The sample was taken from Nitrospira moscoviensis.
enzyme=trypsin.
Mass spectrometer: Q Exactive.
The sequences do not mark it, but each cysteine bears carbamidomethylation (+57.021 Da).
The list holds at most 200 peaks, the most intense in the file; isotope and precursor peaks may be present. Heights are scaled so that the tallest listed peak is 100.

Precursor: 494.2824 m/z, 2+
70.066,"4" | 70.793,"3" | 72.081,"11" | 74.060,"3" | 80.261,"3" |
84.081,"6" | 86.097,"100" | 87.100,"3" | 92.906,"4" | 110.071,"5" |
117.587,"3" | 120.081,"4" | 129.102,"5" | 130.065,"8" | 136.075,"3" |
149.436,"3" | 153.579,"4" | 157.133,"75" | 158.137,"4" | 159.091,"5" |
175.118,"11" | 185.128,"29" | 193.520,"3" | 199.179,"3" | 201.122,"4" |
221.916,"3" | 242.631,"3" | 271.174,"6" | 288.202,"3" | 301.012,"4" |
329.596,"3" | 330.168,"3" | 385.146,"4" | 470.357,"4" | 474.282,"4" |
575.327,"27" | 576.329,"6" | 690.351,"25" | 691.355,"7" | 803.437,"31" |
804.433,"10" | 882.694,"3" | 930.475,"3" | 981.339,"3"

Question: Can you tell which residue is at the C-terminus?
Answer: R, arginine.

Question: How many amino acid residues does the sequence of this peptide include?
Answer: Its length is 8 residues.

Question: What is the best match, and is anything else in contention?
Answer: ALLDTWIR (0.99)

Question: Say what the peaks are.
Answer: [(74.06, "Imm-T"), (86.10, "Imm-L/I"), (87.10, "Imm-L/I+i"), (157.13, "a2"), (158.14, "a2+i"), (159.09, "Imm-W"), (175.12, "y1"), (185.13, "b2"), (271.17, "y2-NH3"), (288.20, "y2"), (474.28, "y3"), (575.33, "y4"), (576.33, "y4+i"), (690.35, "y5"), (691.36, "y5+i"), (803.44, "y6"), (804.43, "y6+i")]

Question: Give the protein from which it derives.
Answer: Putative Nitrite oxidoreductase, alpha subunit (NITMOv2_4033, A0A0K2GIJ5), residues 248 to 255; the same sequence is also encoded elsewhere (other genes: 3).